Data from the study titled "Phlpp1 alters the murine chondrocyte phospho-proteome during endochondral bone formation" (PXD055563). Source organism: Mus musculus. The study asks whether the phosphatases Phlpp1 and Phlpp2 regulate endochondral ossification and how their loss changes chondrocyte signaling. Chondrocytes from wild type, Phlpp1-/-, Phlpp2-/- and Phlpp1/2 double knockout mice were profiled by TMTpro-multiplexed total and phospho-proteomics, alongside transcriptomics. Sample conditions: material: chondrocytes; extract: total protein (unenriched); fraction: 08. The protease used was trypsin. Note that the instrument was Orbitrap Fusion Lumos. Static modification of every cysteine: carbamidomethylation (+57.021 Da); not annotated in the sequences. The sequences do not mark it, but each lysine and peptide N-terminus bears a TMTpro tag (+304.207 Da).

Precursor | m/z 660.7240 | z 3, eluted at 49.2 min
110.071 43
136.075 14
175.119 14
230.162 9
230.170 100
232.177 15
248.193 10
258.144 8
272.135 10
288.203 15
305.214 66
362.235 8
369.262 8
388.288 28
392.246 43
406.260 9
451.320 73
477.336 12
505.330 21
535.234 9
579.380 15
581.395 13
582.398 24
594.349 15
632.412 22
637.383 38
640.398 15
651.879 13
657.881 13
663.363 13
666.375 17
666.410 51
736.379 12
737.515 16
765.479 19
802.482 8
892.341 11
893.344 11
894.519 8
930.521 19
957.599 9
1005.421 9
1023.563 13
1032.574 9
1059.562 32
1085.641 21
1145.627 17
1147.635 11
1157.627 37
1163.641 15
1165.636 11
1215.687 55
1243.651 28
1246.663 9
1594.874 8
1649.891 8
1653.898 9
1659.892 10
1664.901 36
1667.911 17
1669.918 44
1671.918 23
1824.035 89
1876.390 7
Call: KGYEEVSQK (very high, 99%)
Chemical formula: C70[13C]21H149N15[15N]6O26 | Theoretical neutral mass: 1979.1509 Da | Precursor error: -0.4 ppm | Explained intensity: 28% | Bonds covered: 7 of 8 | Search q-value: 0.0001 | Source protein: Ubiquitin thioesterase otulin (Otulin, Q3UCV8) | Protein positions: 108-116 | Taxon: Mus musculus | Measured neutral mass: 1979.150 Da | Residues the ladder does not order: G2-Y3
Interpreted peaks: y(1) 451.320 | y(2) 579.380 | y(3) 666.410 | y(4) 765.479 | y(5) 894.519 | y(6) 1023.563 | y(8) 1243.651 | b(1) 737.515 | b(1)(2+) 369.262 | b(3) 957.599 | b(5) 1215.687 | b(6)(2+) 657.881 | Y immonium 136.075 | tag ion 305.214